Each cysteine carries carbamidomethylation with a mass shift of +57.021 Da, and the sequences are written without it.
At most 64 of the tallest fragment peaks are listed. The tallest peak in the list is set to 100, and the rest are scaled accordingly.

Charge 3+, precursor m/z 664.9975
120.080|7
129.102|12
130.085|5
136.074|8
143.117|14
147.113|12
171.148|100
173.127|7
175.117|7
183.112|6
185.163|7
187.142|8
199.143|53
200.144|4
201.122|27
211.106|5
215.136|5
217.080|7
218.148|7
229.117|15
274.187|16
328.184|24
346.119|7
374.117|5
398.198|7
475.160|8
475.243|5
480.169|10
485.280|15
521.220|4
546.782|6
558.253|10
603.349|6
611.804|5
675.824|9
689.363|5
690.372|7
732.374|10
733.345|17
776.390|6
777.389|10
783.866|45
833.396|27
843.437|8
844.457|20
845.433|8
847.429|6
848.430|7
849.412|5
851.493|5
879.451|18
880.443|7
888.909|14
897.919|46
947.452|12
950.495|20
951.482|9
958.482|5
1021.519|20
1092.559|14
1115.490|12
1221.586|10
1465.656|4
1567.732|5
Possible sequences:
1) VVEVTDEEAAAFEKEQAK (prob. 99%)
Monoisotopic mass: 1991.9688 Da
Precursor mass error: +1.0 ppm
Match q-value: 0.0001
Protein: Nuclear migration protein nudC (nud-1, G5EE74)
Precursor neutral mass: 1991.971 Da
Identified fragments:
120.080|7 "immonium F"
129.102|12 "y1-H2O"
130.085|5 "y1-NH3"
136.074|8 "?"
143.117|14 "?"
147.113|12 "y1"
171.148|100 "a2"
173.127|7 "?"
175.117|7 "?"
183.112|6 "?"
185.163|7 "?"
187.142|8 "?"
199.143|53 "b2"
200.144|4 "?"
201.122|27 "y2-NH3"
211.106|5 "internal VE-H2O"
215.136|5 "?"
217.080|7 "internal TD"
218.148|7 "y2"
229.117|15 "internal VE"
274.187|16 "?"
328.184|24 "b3"
346.119|7 "?"
374.117|5 "internal DEE"
398.198|7 "?"
475.160|8 "internal TDEE"
475.243|5 "y4"
480.169|10 "?"
485.280|15 "?"
521.220|4 "?"
546.782|6 "y10(2+)"
558.253|10 "?"
603.349|6 "y5"
611.804|5 "?"
675.824|9 "y12(2+)"
689.363|5 "?"
690.372|7 "?"
732.374|10 "y6"
733.345|17 "y13(2+)"
776.390|6 "?"
777.389|10 "?"
783.866|45 "y14(2+)"
833.396|27 "y15(2+)"
843.437|8 "?"
844.457|20 "?"
845.433|8 "?"
847.429|6 "?"
848.430|7 "?"
849.412|5 "?"
851.493|5 "?"
879.451|18 "y7"
880.443|7 "?"
888.909|14 "y16-H2O(2+)"
897.919|46 "y16(2+)"
947.452|12 "y17(2+)"
950.495|20 "y8"
951.482|9 "?"
958.482|5 "?"
1021.519|20 "y9"
1092.559|14 "y10"
1115.490|12 "?"
1221.586|10 "y11"
1465.656|4 "y13"
1567.732|5 "?"

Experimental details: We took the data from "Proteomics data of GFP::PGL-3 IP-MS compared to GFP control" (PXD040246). Sample from Caenorhabditis elegans. Recorded for this sample: material: embryos; treatment: heat stress (26 °C); extract: GFP-Trap immunoprecipitation. Enzyme: trypsin. MS instrument: Orbitrap Exploris 480 | fragmentation: HCD.